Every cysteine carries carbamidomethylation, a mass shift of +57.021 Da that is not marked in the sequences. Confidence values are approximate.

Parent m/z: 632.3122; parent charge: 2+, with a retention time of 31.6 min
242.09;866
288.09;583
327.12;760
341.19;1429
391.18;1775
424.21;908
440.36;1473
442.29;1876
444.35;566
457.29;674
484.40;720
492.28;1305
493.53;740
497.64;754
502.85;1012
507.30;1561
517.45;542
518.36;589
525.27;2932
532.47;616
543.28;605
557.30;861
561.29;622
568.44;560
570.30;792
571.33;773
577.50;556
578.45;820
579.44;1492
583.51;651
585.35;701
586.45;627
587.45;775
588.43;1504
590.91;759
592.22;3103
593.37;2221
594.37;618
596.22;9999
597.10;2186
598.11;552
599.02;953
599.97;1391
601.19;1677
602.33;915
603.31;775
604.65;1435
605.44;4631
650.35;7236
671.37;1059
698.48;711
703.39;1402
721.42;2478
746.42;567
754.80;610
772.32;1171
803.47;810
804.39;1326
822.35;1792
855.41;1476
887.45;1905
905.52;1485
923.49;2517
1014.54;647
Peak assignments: 391.18 [y3 +SER]; 492.28 [y4 +T]; 593.37 [y5 +T]; 650.35 [y6 +G]; 721.42 [y7 +A]; 822.35 [y8 +T]; 923.49 [y9 +T]; 561.29 [y11^2 +VV]; 242.09 [b2 +[+27.9949]-NV]; 341.19 [b3 +V]; 442.29 [b4 +T]; 543.28 [b5 +T]; 671.37 [b7 +AG]; 772.32 [b8 +T]; 703.39 [y7-H2O]; 804.39 [y8-H2O]; 905.52 [y9-H2O]; 424.21 [b4-H2O]; 525.27 [b5-H2O]; 855.41 [b9-H2O]; 594.37 [y5 M+1]
Candidate peptides:
* [+27.9949]-NVVTTAGTTSER - 90%
Mods: formylation on the N-terminus | Elemental formula: C50H86N16O22 | Monoisotopic mass: 1262.6103 Da | Intensity explained: 41% | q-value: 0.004 | Order not fixed by the main ion series: S10-R12

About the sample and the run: Protein cleavage by trypsin. MS2 resolution: low (0.5 m/z tolerance).